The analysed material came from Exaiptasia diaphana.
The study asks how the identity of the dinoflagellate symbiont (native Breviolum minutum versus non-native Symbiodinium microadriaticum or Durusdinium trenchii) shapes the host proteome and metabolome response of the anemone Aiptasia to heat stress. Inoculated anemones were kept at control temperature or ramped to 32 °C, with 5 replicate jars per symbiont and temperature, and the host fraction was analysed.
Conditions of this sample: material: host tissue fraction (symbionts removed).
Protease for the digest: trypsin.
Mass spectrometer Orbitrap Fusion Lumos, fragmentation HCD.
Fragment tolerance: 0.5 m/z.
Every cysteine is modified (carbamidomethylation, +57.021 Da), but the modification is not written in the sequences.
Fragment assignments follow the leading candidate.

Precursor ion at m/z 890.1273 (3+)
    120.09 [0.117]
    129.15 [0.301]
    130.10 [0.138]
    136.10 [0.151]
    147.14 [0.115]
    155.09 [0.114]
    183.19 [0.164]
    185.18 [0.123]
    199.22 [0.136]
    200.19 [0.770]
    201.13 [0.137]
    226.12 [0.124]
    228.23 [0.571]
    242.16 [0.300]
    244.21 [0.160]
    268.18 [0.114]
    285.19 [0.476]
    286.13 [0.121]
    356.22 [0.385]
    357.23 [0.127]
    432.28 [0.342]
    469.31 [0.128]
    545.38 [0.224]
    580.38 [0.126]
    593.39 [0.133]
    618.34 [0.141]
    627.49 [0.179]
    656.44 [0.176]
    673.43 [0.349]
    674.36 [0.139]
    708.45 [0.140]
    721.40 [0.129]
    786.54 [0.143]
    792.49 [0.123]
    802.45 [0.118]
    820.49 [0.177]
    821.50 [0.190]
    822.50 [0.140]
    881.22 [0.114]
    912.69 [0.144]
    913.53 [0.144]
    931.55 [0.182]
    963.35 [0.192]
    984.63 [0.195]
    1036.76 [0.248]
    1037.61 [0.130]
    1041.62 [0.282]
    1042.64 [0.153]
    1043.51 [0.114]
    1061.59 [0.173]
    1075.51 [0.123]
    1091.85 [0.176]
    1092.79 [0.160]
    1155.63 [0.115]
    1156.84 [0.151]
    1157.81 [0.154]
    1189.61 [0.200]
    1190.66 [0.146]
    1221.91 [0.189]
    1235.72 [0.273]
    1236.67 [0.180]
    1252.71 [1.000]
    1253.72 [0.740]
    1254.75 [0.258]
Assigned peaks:
y12 1252.71
a2 200.19
y12 iso1 1253.72
b2 228.23
b3 285.19
b4 356.22
y6 673.43
y4 432.28
y1-H2O 129.15
y10 1041.62
y12-NH3 1235.72
y19²⁺ 1036.76
y5 545.38
b11 1189.61
y9 984.63
y18²⁺ 963.35
a9 931.55
y12-NH3 iso1 1236.67
y2-NH3 244.21
y10 iso1 1042.64
b11 iso1 1190.66
y17²⁺ 912.69
y7 786.54
y6 iso1 674.36
b5 469.31
b6-NH3 580.38
imm(F) 120.09
y1 147.14
y11 1155.63
b3-NH3 268.18
Putative IDs:
  NLGALQFTNDDKVPNGPTLQIGNNK (firm)
PTMs: none
Error: -0.6 ppm
Order not fixed by the main ion series: N1-L2, N9-D11, K12-V13, P17-T18, G22-N24